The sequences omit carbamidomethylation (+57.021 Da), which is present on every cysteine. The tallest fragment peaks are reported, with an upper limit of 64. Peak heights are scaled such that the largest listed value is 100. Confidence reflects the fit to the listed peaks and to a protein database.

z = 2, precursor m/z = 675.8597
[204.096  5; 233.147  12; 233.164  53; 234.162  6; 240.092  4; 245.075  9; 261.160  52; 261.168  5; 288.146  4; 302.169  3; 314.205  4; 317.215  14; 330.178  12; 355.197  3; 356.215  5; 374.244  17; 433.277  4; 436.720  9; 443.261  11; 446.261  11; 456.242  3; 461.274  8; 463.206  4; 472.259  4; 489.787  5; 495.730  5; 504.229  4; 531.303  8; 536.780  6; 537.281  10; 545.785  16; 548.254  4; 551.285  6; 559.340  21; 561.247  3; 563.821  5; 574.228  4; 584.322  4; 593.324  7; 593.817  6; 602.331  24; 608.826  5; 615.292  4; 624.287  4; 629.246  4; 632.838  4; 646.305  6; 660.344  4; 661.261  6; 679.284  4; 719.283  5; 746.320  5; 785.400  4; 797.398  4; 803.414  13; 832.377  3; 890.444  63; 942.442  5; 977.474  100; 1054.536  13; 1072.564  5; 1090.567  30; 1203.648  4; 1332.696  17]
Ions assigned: 233.164 [a2]; 245.075 [int ED]; 261.160 [b2]; 314.205 [int LLS]; 317.215 [y3]; 374.244 [b3]; 436.720 [y8-H2O++]; 443.261 [b4-H2O]; 446.261 [y4]; 461.274 [b4]; 536.780 [y10-H2O++]; 545.785 [y10++]; 559.340 [y5]; 593.324 [y11-H2O++]; 593.817 [y11-NH3++]; 602.331 [y11++]; 785.400 [y7-H2O]; 803.414 [y7]; 890.444 [y8]; 977.474 [y9]; 1072.564 [y10-H2O]; 1090.567 [y10]; 1203.648 [y11]
Possible peptides: {"FLLSSEDIEGLK": "confident"}
Modifications: none
Backbone bonds with an ion: 8 of 11
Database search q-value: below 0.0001
Source protein: Vacuole transporter chaperone complex subunit 5 (VTC5, P38966)
Precursor neutral mass: 1349.705 Da
Order not shown by the fragments: E6-D7, G10-K12

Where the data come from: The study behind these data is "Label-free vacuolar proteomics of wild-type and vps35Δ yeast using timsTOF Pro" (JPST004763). Biological source: Saccharomyces cerevisiae. Experimental condition: strain: BY4741; material: isolated vacuoles; genotype: wild type; time: stationary phase. Proteolysis was carried out with trypsin. MS used: timsTOF Pro.